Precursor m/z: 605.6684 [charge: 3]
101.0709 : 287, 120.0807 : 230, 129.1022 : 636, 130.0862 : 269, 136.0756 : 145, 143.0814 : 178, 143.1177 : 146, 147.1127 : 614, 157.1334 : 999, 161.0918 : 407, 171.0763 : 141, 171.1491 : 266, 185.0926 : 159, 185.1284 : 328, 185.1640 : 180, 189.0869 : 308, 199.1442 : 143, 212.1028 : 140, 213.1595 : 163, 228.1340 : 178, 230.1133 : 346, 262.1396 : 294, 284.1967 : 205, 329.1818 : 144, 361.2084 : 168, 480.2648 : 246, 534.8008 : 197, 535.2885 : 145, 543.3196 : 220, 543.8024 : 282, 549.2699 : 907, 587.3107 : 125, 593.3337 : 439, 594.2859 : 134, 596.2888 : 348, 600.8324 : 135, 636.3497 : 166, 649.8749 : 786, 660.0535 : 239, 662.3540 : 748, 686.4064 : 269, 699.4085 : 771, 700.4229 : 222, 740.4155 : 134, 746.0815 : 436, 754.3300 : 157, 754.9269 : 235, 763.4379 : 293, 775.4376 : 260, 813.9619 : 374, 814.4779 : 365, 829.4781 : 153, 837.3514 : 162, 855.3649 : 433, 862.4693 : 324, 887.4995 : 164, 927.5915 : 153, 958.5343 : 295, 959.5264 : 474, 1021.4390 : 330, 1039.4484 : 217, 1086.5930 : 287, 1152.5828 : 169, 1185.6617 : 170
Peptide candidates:
- TSTQVLVQAADLRDAVK (99%)
Modified residues: none; Error: -3.5 ppm; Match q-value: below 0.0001; Residues whose order the peaks leave open: T1-S2, A10-V16
Identified fragments:
immonium Q	101.0709
y1-H2O	129.1022
y1-NH3	130.0862
y1	147.1127
a2	161.0918
b2-H2O	171.0763
b2	189.0869
a3	262.1396
internal TQV	329.1818
y10-NH3²⁺	535.2885
y10²⁺	543.8024
y11²⁺	593.3337
y12²⁺	649.8749
y13²⁺	699.4085
y14-NH3²⁺	754.9269
y14²⁺	763.4379
y15²⁺	813.9619
y8	887.4995
y9	958.5343
y10	1086.5930
y11	1185.6617
Further peaks fit a co-eluting peptide: VVEHEC(+57.02)TPSILGMVDK, 3+, precursor 605.30. Ions: b2 199.1442, y3 361.2084, y5 549.2699, b5 594.2859, y6 662.3540, y7 775.4376, b7 855.3649, y8 862.4693, y9 959.5264, b9 1039.4484

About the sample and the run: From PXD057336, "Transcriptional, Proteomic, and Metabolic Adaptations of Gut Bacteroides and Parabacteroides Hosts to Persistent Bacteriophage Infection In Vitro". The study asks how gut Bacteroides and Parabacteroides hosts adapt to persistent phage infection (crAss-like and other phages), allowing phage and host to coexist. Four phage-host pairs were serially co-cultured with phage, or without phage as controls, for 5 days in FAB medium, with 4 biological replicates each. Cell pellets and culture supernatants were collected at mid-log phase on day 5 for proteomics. Peptides were generated by digestion with trypsin. The peptide ions were fragmented by HCD; the mass spectrometer was Orbitrap Exploris 480.